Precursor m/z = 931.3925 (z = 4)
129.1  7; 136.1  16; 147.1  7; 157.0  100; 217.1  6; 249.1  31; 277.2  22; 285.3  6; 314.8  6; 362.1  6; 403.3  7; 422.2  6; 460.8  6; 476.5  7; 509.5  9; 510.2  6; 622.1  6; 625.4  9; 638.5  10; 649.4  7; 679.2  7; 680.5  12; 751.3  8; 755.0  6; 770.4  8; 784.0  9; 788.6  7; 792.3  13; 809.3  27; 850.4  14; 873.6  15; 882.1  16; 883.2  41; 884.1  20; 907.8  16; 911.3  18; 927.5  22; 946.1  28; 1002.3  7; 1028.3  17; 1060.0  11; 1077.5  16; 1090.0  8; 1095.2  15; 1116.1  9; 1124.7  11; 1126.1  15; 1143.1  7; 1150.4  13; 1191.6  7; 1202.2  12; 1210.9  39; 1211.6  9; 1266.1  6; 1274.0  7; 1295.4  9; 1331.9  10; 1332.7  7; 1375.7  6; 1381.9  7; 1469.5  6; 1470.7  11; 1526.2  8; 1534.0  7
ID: IYYSEETSSDQGN[+0.9840]EDEEEPKEASSSTELHSSEK
Posterior probability: 70%
Runners-up: IYYSEETSSDQ[+0.9840]GNEDEEEPKEASSSTELHSSEK, 10%
Fragment assignments (top candidate):
1210.9,y22 2+
249.1,a2
277.2,b2
136.1,imm Y
873.6,y16 2+
1095.2,y30 3+
850.4,y23 3+
1124.7,y20 2+
1060.0,y19 2+
1331.9,y24 2+
509.5,y9 2+
1002.3,y18 2+
147.1,y1
788.6,y21 3+
1191.6,y11
1534.0,y28 2+
129.1,y1-H2O
1469.5,y27 2+
1375.7,y25 2+
422.2,b3-H2O

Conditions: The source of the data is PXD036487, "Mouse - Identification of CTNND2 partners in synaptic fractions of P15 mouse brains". The specimen is from Mus musculus. The sample: strain: Swiss; material: brain synaptic membrane fraction; time: postnatal day 15. Protein cleavage by trypsin. Acquisition details: instrument Orbitrap Fusion, fragmentation HCD. Fragments were measured at unit resolution, so match them within 0.5 m/z.